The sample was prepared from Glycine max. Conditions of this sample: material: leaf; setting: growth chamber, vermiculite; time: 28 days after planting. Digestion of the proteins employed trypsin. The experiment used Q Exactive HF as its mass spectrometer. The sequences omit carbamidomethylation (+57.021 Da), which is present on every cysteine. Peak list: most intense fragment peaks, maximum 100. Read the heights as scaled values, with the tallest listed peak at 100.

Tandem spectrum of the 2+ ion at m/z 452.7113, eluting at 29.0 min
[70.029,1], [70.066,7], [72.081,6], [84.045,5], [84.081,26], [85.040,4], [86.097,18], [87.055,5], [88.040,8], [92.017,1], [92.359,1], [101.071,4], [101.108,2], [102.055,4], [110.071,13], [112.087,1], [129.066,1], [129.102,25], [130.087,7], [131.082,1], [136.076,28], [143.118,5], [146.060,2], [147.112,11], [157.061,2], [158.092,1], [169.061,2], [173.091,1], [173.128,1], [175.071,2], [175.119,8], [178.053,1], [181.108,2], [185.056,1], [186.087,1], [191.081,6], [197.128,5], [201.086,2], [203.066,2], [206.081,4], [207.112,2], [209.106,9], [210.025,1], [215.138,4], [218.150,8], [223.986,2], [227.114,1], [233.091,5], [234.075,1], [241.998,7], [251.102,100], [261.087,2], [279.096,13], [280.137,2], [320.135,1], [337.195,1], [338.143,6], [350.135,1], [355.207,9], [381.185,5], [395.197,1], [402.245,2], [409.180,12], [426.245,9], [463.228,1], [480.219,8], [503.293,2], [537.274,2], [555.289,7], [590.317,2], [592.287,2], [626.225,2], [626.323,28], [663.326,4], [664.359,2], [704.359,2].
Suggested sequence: DYAEAHAK
Reliability: 99%
Mods: none
Molecular formula: C39H57N11O14
Theoretical neutral mass: 903.4086 Da
Backbone bonds with an ion: 7 of 7
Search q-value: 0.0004
Observed mass: 903.408 Da
Order not shown by the fragments: none
Peak labels:
147.11 → y1 +K
218.15 → y2 +A
355.21 → y3 +H
426.25 → y4 +A
555.29 → y5 +E
626.32 → y6 +A
395.20 → y7^2 +Y
279.10 → b2 +DY
350.14 → b3 +A
129.10 → y1-H2O
130.09 → y1-NH3
337.20 → y3-H2O
537.27 → y5-H2O
261.09 → b2-H2O
88.04 → a1
251.10 → a2
173.09 → AE-CO internal
201.09 → AE internal
280.14 → AHA internal
320.14 → EAH-H2O internal
338.14 → EAH internal
409.18 → AEAH internal
84.05 → imm. E-H2O
84.08 → imm. K-NH3
101.11 → imm. K
102.06 → imm. E
110.07 → imm. H
136.08 → imm. Y